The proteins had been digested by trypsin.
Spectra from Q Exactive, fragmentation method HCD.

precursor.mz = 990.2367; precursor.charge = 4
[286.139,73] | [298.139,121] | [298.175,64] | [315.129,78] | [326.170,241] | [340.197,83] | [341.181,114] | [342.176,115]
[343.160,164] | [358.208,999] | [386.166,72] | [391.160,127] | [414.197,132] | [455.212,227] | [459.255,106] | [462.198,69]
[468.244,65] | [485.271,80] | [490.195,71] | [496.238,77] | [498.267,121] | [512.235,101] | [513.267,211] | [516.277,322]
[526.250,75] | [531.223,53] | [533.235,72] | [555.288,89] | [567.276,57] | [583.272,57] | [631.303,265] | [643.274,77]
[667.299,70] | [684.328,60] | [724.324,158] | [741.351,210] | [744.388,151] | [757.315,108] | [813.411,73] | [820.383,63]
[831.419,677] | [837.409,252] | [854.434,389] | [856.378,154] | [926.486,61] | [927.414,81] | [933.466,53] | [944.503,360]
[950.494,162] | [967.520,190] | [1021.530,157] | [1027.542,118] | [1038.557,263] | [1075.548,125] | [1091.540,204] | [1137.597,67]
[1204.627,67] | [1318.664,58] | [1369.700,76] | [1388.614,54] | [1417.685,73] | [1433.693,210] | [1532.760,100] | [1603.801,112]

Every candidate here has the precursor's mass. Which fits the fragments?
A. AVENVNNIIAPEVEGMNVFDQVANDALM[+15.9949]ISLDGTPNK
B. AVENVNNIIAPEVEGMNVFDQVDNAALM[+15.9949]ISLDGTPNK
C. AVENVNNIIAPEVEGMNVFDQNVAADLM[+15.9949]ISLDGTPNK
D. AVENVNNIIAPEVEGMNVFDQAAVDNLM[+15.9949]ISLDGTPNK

Choice D, AVENVNNIIAPEVEGMNVFDQAAVDNLM[+15.9949]ISLDGTPNK. The b and y ions that match come to 15 for A, 15 for B, 15 for C and 19 for D.

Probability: 99%
Labelled peaks:
286.139,int(VEG)
298.139,int(APE)
315.129,int(DQA)
326.170,int(PEV)
340.197,y3-H2O
341.181,y3-NH3
342.176,int(NNI)
343.160,int(VEN)
358.208,y3
386.166,int(DQAA)
391.160,int(FDQ)
414.197,b4
455.212,int(PEVE)
459.255,y4
462.198,int(FDQA)
485.271,a5
490.195,int(DNLM[+15.9949])
496.238,b5-NH3
498.267,y5-H2O
512.235,int(PEVEG)
513.267,b5
516.277,y5
631.303,y6
643.274,int(PEVEGM)
724.324,b7-NH3
741.351,b7
744.388,y7
813.411,y8-H2O
831.419,y8
837.409,b8-NH3
854.434,b8
926.486,y9-H2O
944.503,y9
950.494,b9-NH3
967.520,b9
1021.530,b10-NH3
1027.542,y10-CH4SO
1038.557,b10
1091.540,y10
1204.627,y11
1318.664,y12
1369.700,y13-CH4SO
1433.693,y13
1532.760,y14
1603.801,y15